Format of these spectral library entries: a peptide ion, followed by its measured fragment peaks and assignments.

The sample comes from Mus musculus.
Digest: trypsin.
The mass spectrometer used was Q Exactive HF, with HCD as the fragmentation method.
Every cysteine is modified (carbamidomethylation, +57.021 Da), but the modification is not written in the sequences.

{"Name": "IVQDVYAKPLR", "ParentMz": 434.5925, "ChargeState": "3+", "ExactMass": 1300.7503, "masses": [129.1025, 130.0865, 136.0759, 147.1130, 175.1192, 185.1651, 186.1240, 199.1080, 204.1346, 213.1600, 227.1028, 248.1607, 283.1402, 288.2032, 301.1509, 311.6636, 318.1774, 320.1768, 320.6685, 329.1821, 340.1870, 385.2563, 396.2246, 413.2510, 414.2351, 431.2617, 454.2300, 511.2520, 529.2626, 542.2942, 543.2773, 560.3046, 584.3886, 609.3286, 639.3470, 640.3312, 657.3572, 676.3713, 740.3694, 747.4529], "heights": [13, 6, 7, 8, 6, 100, 3, 18, 13, 15, 32, 4, 6, 4, 10, 3, 28, 3, 3, 68, 12, 3, 5, 3, 10, 46, 11, 4, 7, 9, 3, 36, 4, 5, 9, 11, 98, 5, 3, 3], "ann": ["", "", "imm(Y)", "", "y1", "a2", "", "", "", "b2", "", "", "", "y2", "", "", "", "", "", "", "", "y3", "", "", "", "", "", "", "", "", "", "", "y5", "", "", "", "", "", "", "y6"]}
Confidence: confident, 99%